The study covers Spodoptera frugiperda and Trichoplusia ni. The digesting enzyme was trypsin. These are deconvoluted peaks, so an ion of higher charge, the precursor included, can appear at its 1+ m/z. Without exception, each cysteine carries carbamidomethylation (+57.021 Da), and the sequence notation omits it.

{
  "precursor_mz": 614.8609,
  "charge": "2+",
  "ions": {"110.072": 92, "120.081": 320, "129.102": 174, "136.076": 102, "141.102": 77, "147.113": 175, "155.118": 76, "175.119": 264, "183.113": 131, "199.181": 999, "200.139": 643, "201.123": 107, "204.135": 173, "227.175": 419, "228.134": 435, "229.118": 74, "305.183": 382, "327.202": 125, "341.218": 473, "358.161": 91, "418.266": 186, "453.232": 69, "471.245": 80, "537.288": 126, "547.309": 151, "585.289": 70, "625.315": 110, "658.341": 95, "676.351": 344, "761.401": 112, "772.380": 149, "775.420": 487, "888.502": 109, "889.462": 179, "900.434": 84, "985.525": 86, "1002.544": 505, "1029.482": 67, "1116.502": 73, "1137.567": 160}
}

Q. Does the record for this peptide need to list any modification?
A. The answer is no.

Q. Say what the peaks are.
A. [(147.113, "y1 +K"), (204.135, "y2 +G"), (305.183, "y3 +T"), (418.266, "y4 +L"), (547.309, "y5 +E"), (676.351, "y6 +E"), (775.420, "y7 +V"), (888.502, "y8 +L"), (1002.544, "y9 +N"), (227.175, "b2 +LL"), (341.218, "b3 +N"), (129.102, "y1-H2O"), (658.341, "y6-H2O"), (985.525, "y9-NH3"), (199.181, "a2"), (200.139, "internal LN-CO"), (201.123, "internal VE-CO"), (228.134, "internal LN"), (229.118, "internal VE"), (327.202, "internal NLV"), (358.161, "internal VEE"), (471.245, "internal LVEE")]

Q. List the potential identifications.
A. LLNLVEELTGK
Conf.: 0.99

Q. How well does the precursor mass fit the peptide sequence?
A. The computed m/z is 614.8610; the error is therefore -0.2 ppm.

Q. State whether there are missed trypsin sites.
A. Zero.

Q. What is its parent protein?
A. Uncharacterized protein LOC118276597 isoform X1 (LOC118276597, A0A9R0DF77, Spodoptera frugiperda), residues 1018 to 1028; number of other genes with the same peptide: 2.